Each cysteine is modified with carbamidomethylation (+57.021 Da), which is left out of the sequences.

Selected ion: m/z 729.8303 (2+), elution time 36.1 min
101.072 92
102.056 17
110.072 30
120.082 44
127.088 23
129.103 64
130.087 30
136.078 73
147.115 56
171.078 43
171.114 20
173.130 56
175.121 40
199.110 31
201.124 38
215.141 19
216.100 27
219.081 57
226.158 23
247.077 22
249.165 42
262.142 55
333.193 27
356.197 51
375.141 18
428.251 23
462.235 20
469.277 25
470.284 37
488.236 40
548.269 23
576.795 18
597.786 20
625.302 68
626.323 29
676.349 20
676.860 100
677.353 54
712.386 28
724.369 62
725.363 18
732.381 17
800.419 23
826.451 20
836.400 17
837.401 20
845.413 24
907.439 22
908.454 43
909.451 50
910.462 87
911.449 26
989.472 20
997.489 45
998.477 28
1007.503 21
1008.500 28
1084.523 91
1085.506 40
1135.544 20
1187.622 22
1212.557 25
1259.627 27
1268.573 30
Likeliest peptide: DMQSSWVYETGR, probability 0.99
Modifications: none | Formula: C62H91N17O22S | Precursor mass error: +14.7 ppm | Cleavages seen: 9 of 11 | Protein: Zinc finger CCCH domain-containing protein 14 (ZC3H14, Q6PJT7) | Cleavage: one end was not made by the enzyme
Fragment assignments: immonium Q at 101.072, immonium E at 102.056, immonium Y at 136.078, y1 at 175.121, a2 at 219.081, b2 at 247.077, y3 at 333.193, b3 at 375.141, y4 at 462.235, y10-H2O 2+ at 597.786, y5 at 625.302, y6 at 724.369, y7 at 910.462, y8 at 997.489, y9 at 1084.523, y10 at 1212.557

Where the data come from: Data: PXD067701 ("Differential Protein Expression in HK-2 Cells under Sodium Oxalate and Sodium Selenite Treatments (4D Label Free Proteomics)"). This one is from Homo sapiens. Sample conditions: strain: HK-2; material: cells; treatment: sodium oxalate. Proteins were proteolysed with trypsin. Data were collected with HCD fragmentation on Q Exactive.